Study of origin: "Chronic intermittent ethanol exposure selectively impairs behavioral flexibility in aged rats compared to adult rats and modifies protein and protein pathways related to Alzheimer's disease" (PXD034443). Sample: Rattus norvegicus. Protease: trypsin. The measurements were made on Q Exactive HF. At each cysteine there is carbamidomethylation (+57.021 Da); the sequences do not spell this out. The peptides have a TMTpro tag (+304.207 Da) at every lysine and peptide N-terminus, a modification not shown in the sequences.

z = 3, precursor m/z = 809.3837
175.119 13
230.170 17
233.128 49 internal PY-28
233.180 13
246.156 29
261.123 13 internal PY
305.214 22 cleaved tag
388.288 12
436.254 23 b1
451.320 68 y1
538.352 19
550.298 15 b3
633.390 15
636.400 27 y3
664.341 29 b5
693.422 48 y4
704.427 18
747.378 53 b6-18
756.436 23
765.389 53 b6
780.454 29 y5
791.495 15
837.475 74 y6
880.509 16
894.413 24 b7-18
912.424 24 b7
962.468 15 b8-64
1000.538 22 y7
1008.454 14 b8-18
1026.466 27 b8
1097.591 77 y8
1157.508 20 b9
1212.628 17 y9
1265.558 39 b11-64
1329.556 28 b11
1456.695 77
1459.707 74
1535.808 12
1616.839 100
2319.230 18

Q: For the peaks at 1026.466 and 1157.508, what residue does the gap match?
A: Peak-to-peak difference 131.042; matches methionine (M), residue mass 131.040.

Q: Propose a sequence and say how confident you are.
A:
  MGGGGTM[+15.9949]NMGDPYGSGGQK	0.99

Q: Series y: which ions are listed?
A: y1, y3, y4, y5, y6, y7, y8 and y9.